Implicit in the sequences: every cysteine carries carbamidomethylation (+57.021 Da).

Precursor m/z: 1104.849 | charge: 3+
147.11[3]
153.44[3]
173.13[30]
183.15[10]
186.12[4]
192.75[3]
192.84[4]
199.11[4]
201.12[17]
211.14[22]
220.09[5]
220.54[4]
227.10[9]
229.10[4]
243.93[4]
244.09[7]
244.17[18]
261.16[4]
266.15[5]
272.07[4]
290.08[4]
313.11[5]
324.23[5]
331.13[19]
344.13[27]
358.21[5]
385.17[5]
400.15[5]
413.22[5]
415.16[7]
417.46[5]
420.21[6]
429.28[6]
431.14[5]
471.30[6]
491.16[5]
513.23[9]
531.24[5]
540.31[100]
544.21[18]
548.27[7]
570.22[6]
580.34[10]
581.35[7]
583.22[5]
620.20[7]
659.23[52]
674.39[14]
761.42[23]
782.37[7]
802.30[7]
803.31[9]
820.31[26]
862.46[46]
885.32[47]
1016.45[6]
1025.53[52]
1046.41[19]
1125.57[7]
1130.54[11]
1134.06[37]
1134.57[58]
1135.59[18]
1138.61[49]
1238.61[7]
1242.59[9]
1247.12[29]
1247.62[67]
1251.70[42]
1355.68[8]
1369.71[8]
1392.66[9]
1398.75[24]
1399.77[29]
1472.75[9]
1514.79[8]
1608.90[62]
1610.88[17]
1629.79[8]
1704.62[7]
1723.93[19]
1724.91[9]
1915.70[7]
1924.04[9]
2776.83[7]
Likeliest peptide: TVSDQCEPEPMDAEDPLFILYTSGSTGKPK
Estimated confidence: 99%
Lower-ranked matches: none close
Modified residues: only the fixed ones; Chemical formula: C143H222N34O52S2; Matched intensity: 71%; Cleavages seen: 17 of 29; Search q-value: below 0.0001; Protein match: Acetyl-coenzyme A synthetase (acsA, Q6MNF1); Protein positions: 240-269; Neutral mass: 3311.525 Da; Stretches of unproven order: T1-V2, S3-Q5, C6-E7, P8-E9, P10-D12, A13-E14, P16-L17, G24-T26, G27-K28
Peak labels: y23^2 13C at 1247.62, y15 at 1608.90, y21^2 13C at 1134.57, internal-PMDAED at 659.23, y10 at 1025.53, y11 at 1138.61, y9 at 862.46, y12 at 1251.70, y21^2 at 1134.06, a2 at 173.13, y23^2 at 1247.12, y13 13C at 1399.77, internal-PMD at 344.13, b7 at 820.31, y13 at 1398.75, y8 at 761.42, internal-PL at 211.14, y16 at 1723.93, internal-SDQ at 331.13, b9 at 1046.41, y2 at 244.17, internal-PMDAE at 544.21, b2 at 201.12, y7 at 674.39, internal-PL-28 at 183.15, internal-EP at 227.10, y18 at 1924.04, b5-18 at 513.23, internal-PMDA at 415.16, b7-18 at 802.30, b15 at 1704.62, y21-17^2 at 1125.57, y23-17^2 at 1238.61, internal-DQ at 244.09, internal-PEPMD at 570.22, internal-PLFI at 471.30, y4 at 429.28, internal-DAED at 431.14, b5 at 531.24, b4-18 at 385.17, internal-SDQC at 491.16, internal-PLF at 358.21, internal-SDQ-18 at 313.11, internal-PM at 229.10, internal-GK at 186.12, internal-CE-18 at 272.07, internal-CE at 290.08, internal-LF at 261.16, internal-EP-28 at 199.11, y1 at 147.11

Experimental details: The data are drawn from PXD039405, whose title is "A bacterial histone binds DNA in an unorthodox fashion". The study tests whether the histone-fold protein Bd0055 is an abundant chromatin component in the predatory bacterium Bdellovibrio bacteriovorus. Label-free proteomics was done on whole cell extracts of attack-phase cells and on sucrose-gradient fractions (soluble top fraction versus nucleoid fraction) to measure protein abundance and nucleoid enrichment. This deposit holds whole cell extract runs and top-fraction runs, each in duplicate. Conditions of this sample: organism: Bdellovibrio bacteriovorus; material: cells; extract: whole cell extract; method: Q Exactive, HCD, 120 min gradient. Enzymatic digestion was performed using trypsin. The fragments were produced by HCD.